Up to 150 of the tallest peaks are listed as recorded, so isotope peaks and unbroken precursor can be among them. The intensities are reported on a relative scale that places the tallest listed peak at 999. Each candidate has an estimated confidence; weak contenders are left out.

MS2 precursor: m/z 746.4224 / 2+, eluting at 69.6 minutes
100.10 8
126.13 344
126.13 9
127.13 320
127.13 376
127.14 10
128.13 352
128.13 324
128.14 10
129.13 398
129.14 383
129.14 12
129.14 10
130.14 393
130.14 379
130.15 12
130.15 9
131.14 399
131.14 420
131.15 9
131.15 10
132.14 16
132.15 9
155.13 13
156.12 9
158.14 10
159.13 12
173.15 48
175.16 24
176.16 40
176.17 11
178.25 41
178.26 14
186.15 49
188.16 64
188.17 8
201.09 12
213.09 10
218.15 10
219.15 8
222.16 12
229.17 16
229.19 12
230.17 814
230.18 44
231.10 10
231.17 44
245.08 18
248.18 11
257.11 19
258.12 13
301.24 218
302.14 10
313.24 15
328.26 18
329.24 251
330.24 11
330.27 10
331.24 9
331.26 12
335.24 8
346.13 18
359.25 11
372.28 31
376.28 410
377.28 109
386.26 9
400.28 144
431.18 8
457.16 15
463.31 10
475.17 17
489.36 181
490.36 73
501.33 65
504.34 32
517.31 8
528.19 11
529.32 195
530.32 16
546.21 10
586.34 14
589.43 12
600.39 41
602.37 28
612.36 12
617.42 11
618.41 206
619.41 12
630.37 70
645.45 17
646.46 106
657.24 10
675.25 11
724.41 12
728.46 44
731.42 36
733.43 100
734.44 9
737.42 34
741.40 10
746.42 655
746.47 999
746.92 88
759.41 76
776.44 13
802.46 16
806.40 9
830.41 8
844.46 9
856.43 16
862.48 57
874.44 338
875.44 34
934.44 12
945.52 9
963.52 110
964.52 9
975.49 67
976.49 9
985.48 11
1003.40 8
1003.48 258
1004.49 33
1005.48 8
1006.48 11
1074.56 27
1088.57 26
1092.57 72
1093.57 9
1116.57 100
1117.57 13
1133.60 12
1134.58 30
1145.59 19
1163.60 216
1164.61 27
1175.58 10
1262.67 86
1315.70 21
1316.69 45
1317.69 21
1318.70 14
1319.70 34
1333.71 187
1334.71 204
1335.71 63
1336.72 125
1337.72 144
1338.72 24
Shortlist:
1) (tmt)-VAETEDEIK(tmt) [confident, 99%]
Formula: C59[13C]8H112N12[15N]2O23
Mass error: +4.6 ppm
Share of listed intensity explained: 76%
Cleavages seen: 8 of 8
Protein: 5-methylthioadenosine/S-adenosylhomocysteine deaminase (mtaD, B8FRL9)
Location: 213-221
Taxon: Desulfitobacterium hafniense
Precursor neutral mass: 1490.830 Da
Order taken from the database: none
Identified fragments: 126.13 reporter ion; 126.13 reporter ion; 127.13 reporter ion; 127.13 reporter ion; 127.14 reporter ion; 128.13 reporter ion; 128.13 reporter ion; 128.14 reporter ion; 129.13 reporter ion; 129.14 reporter ion; 129.14 reporter ion; 129.14 reporter ion; 130.14 reporter ion; 130.14 reporter ion; 130.15 reporter ion; 130.15 reporter ion; 131.14 reporter ion; 131.14 reporter ion; 131.15 reporter ion; 131.15 reporter ion; 201.09 internal AE; 213.09 internal ET-H2O; 230.17 cleaved tag; 231.10 internal ET; 231.17 cleaved tag isotope; 245.08 internal ED; 301.24 a1; 302.14 internal AET; 329.24 b1; 330.24 b1 isotope; 346.13 internal TED; 359.25 y1-NH3; 372.28 a2; 376.28 y1; 377.28 y1 isotope; 400.28 b2; 431.18 internal AETE; 475.17 internal ETED; 489.36 y2; 490.36 y2 isotope; 501.33 a3; 529.32 b3; 530.32 b3 isotope; 600.39 y3-H2O; 602.37 a4; 612.36 b4-H2O; 618.41 y3; 619.41 y3 isotope; 630.37 b4; 731.42 a5; 733.43 y4; 734.44 y4 isotope; 737.42 prec-H2O²⁺; 741.40 b5-H2O; 746.42 prec²⁺; 746.92 prec²⁺ isotope; 759.41 b5; 844.46 y5-H2O; 856.43 b6-H2O; 862.48 y5; 874.44 b6; 875.44 b6 isotope; 945.52 y6-H2O; 963.52 y6; 964.52 y6 isotope; 975.49 a7; 976.49 a7 isotope; 985.48 b7-H2O; 1003.48 b7; 1004.49 b7 isotope; 1074.56 y7-H2O; 1088.57 a8; 1092.57 y7; 1093.57 y7 isotope; 1116.57 b8; 1117.57 b8 isotope; 1145.59 y8-H2O; 1163.60 y8; 1164.61 y8 isotope

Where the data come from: Organism: Desulfitobacterium hafniense DCB-2. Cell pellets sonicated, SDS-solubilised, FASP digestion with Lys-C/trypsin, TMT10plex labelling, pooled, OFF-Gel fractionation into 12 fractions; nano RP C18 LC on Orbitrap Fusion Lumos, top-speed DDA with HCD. Recorded for this sample: strain: DCB-2; material: cells; extract: OFF-Gel peptide fraction; fraction: 01. For digestion, trypsin was used. MS/MS on Orbitrap Fusion Lumos, fragmentation by HCD.